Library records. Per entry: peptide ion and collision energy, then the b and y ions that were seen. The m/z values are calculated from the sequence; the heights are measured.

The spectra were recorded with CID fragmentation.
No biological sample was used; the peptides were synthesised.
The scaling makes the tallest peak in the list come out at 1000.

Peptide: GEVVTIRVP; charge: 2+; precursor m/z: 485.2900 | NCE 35
(187.0713,120) (b2)
(215.1390,200) (y2)
(242.6657,30) (y4^2)
(286.1397,290) (b3)
(342.7238,30) (y6^2)
(371.2401,320) (y3)
(378.2242,80) (b7^2)
(385.2082,480) (b4)
(392.2580,270) (y7^2)
(427.7584,250) (b8^2)
(456.7793,100) (y8^2)
(585.3719,810) (y5)
(599.3399,220) (b6)
(684.4403,430) (y6)
(755.4410,430) (b7)
(783.5087,110) (y7)
(854.5094,1000) (b8)

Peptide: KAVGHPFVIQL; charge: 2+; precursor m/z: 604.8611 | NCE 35
(260.1605,70) (y2)
(299.2078,10) (b3)
(356.2292,20) (b4)
(373.2445,60) (y3)
(418.7425,50) (b8^2)
(472.3130,10) (y4)
(475.2845,100) (b9^2)
(493.2881,260) (b5)
(539.3138,1000) (b10^2)
(590.3409,10) (b6)
(716.4341,210) (y6)
(737.4093,50) (b7)
(836.4777,170) (b8)
(910.5145,20) (y8)
(949.5618,340) (b9)
(1009.5829,20) (y9)
(1080.6200,40) (y10)

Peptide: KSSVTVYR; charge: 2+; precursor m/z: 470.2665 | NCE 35
(175.1190,110) (y1)
(216.1343,50) (b2)
(301.6790,70) (b6^2)
(303.1663,30) (b3)
(319.1870,10) (y5^2)
(338.1823,50) (y2)
(383.2107,10) (b7^2)
(402.2347,30) (b4)
(406.2191,20) (y7^2)
(437.2507,70) (y3)
(503.2824,20) (b5)
(538.2984,210) (y4)
(602.3508,20) (b6)
(637.3668,80) (y5)
(724.3988,440) (y6)
(765.4141,50) (b7)
(811.4308,1000) (y7)

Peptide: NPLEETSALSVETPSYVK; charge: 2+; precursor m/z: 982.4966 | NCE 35
(325.1870,20) (b3)
(409.2445,40) (y3)
(454.2296,30) (b4)
(496.2766,30) (y4)
(505.2637,20) (y9^2)
(583.2722,90) (b5)
(593.3293,850) (y5)
(597.3243,10) (y11^2)
(640.8403,10) (y12^2)
(684.3199,90) (b6)
(691.3641,20) (y13^2)
(694.3770,1000) (y6)
(771.3519,60) (b7)
(820.4067,40) (y15^2)
(823.4196,690) (y7)
(842.3890,240) (b8)
(876.9487,50) (y16^2)
(922.4880,420) (y8)
(925.4751,100) (y17^2)
(955.4731,700) (b9)
(1009.5201,910) (y9)
(1042.5051,160) (b10)
(1122.6041,520) (y10)
(1141.5735,110) (b11)
(1193.6412,240) (y11)
(1270.6161,700) (b12)
(1280.6732,240) (y12)
(1371.6638,480) (b13)
(1381.7209,160) (y13)
(1510.7635,110) (y14)
(1555.7487,70) (b15)
(1639.8062,70) (y15)
(1718.8119,90) (b16)
(1817.8804,70) (b17)